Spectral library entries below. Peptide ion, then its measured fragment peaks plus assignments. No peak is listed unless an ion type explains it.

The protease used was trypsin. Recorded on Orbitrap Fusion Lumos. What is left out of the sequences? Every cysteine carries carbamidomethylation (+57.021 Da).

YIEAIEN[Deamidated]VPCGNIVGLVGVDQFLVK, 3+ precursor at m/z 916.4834
171.112,10 [int(GL)]
201.087,12 [int(EA)]
228.134,11 [int(NI)]
243.133,12 [int(IE)]
244.092,14 [int(DQ)]
245.076,10 [int(EN[Deamidated])]
246.180,14 [y2+]
249.159,57 [a2+]
258.090,21 [int(PC)]
261.160,12 [int(FL)]
270.180,12 [int(IVG)]
277.154,38 [b2+]
314.171,17 [int(IEA)]
358.160,9 [int(IEN[Deamidated])]
359.264,12 [y3+]
391.160,16 [int(DQF)]
406.196,28 [b3+]
429.154,62 [int(PCGN)]
477.234,46 [b4+]
506.332,14 [y4+]
542.239,51 [int(PCGNI)]
590.315,19 [b5+]
617.370,13 [y5-NH3+]
634.393,18 [y5+]
641.307,21 [int(PCGNIV)]
719.356,9 [b6+]
749.416,19 [y6+]
834.388,24 [b7+]
848.482,17 [y7+]
905.505,100 [y8+]
933.451,32 [b8+]
1004.575,39 [y9+]
1117.655,13 [y10+]
1174.677,64 [y11+]
1273.749,34 [y12+]
1361.593,11 [b12+]
P(correct): 99%